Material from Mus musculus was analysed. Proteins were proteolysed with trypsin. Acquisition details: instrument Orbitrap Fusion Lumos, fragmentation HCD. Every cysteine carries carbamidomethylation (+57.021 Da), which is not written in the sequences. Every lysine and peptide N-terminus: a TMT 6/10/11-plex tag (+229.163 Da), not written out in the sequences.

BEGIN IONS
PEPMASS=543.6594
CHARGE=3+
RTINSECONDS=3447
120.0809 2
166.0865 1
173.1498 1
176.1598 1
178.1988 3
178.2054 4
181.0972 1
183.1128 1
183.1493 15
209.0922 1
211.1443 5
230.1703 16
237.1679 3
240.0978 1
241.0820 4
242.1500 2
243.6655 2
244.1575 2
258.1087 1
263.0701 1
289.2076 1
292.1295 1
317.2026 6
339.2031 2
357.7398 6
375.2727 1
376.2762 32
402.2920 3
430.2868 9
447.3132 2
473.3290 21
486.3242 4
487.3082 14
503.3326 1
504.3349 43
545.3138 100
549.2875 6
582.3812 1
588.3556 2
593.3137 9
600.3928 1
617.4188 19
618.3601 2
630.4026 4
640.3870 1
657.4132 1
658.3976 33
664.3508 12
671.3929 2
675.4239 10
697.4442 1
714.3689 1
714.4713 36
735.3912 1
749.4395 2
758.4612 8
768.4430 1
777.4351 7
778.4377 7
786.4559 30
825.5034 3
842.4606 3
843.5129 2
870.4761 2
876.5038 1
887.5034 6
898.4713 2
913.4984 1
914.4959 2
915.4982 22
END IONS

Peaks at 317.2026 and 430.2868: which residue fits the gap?
Subtraction gives 113.0842, which matches the residue mass of leucine or isoleucine (L/I) (113.0841).

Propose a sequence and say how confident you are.
1) SIDLQEPLQK (99%)

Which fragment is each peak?
b3	545.3138
y2	504.3349
y4	714.4713
b4	658.3976
y1	376.2762
b5	786.4559
b6	915.4982
y3	617.4188
whole tag	230.1703
int. PL-CO	183.1493
y2-NH3	487.3082
b2	430.2868
a5	758.4612
b1	317.2026
a6	887.5034
y4^2	357.7398
int. PL	211.1443
y2-H2O	486.3242
a4	630.4026
y5-H2O	825.5034
a2	402.2920
y5	843.5129
y2-NH3^2	244.1575
int. LQ	242.1500
b6-NH3	898.4713
int. PLQ	339.2031
a1	289.2076
int. QE	258.1087
b5-H2O	768.4430
y3-NH3	600.3928
int. QE-H2O	240.0978
y4-NH3	697.4442
b4-H2O	640.3870

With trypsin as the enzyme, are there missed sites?
No site was missed.

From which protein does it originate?
Bifunctional UDP-N-acetylglucosamine 2-epimerase/N-acetylmannosamine kinase (Gne, Q91WG8), residues 376 to 385.